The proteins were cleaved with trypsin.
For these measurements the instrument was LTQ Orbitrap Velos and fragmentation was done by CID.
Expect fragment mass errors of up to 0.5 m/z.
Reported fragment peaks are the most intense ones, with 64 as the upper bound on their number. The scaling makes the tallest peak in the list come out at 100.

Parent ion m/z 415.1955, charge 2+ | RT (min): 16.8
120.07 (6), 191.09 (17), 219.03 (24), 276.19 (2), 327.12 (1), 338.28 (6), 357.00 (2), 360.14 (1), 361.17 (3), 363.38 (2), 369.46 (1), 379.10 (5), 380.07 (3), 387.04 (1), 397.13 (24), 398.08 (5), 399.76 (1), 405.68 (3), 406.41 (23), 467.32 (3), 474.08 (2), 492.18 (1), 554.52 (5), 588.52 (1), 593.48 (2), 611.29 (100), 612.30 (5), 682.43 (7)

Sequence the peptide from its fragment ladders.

The precursor has m/z 415.1955 and charge 2+, which gives a neutral mass of 828.376 Da.

y series read C-terminus first; origin at water plus a proton (19.018):
y2 338.28: +319.26 = a gap that could be R + Y
y3 467.32: +129.04 = E
y4 554.52: +87.20 = S
y5 611.29: +56.77 = G
y6 682.43: +71.14 = A
Interval from the last y ion to the full peptide (MH+): 146.95 = F

From the N-terminus, the b series, with one proton (1.007) as its origin:
b2 219.03: +218.02 = a gap that could be A + F, or A + M(+15.99), or M + S
b3 276.19: +57.16 = G

Sequence with mass gaps: FAGSE{319.26}.

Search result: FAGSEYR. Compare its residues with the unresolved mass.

The gap of 319.26 is YR, calculated 319.164.
The peptide's calculated mass is 828.377 Da.

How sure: 99%
Peak labels:
338.28,y2
467.32,y3
554.52,y4
611.29,y5
682.43,y6
219.03,b2
276.19,b3
593.48,y5-H2O
191.09,a2
406.41,precursor-H2O^2
612.30,y5 M+1